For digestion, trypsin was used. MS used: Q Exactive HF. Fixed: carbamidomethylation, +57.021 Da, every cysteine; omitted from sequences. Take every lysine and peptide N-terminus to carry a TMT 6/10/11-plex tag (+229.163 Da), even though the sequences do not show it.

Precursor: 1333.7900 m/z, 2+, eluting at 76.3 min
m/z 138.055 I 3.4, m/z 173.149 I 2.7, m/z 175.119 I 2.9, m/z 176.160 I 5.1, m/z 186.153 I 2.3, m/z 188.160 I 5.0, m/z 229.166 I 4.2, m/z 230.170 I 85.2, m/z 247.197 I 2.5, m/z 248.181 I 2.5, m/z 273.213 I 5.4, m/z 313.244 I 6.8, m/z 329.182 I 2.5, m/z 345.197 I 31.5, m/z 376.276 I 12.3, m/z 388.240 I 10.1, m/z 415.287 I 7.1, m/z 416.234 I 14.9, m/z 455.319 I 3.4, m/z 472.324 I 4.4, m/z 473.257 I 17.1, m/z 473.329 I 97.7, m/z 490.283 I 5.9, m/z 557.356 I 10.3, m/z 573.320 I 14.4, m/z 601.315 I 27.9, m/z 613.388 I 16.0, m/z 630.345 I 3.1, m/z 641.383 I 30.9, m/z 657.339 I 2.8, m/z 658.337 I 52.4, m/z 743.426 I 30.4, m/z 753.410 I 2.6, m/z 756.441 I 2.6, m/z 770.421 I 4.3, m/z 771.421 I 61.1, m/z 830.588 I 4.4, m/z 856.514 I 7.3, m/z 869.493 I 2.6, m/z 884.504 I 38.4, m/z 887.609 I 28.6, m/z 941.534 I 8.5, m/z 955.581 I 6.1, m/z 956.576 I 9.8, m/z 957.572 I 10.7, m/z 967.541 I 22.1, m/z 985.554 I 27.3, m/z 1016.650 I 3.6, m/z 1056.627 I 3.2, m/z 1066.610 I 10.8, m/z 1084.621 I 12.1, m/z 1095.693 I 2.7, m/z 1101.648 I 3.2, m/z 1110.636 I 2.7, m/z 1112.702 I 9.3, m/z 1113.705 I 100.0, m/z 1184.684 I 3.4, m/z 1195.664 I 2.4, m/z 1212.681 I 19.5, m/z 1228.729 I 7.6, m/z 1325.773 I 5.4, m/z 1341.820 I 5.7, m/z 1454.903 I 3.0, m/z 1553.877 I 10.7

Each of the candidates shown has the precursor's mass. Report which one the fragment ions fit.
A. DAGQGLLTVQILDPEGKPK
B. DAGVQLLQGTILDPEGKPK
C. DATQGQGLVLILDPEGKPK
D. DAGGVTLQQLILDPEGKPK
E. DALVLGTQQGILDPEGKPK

It is A, DAGQGLLTVQILDPEGKPK.

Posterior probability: 0.99
Matched peaks: 376.276 -> y1+, 473.329 -> y2+, 830.588 -> y3+, 887.609 -> y4+, 1016.650 -> y5+, 1113.705 -> y6+, 1228.729 -> y7+, 1341.820 -> y8+, 1454.903 -> y9+, 345.197 -> b1+, 416.234 -> b2+, 473.257 -> b3+, 601.315 -> b4+, 658.337 -> b5+, 771.421 -> b6+, 884.504 -> b7+, 985.554 -> b8+, 1084.621 -> b9+, 1212.681 -> b10+, 1325.773 -> b11+, 1553.877 -> b13+, 455.319 -> y2-H2O+, 1095.693 -> y6-H2O+, 753.410 -> b6-H2O+, 967.541 -> b8-H2O+, 1066.610 -> b9-H2O+, 1195.664 -> b10-NH3+, 388.240 -> a2+, 573.320 -> a4+, 630.345 -> a5+, 743.426 -> a6+, 856.514 -> a7+, 1056.627 -> a9+, 1184.684 -> a10+, 329.182 -> int. TVQ, 415.287 -> int. GK, 641.383 -> int. PEGK, 230.170 -> cleaved tag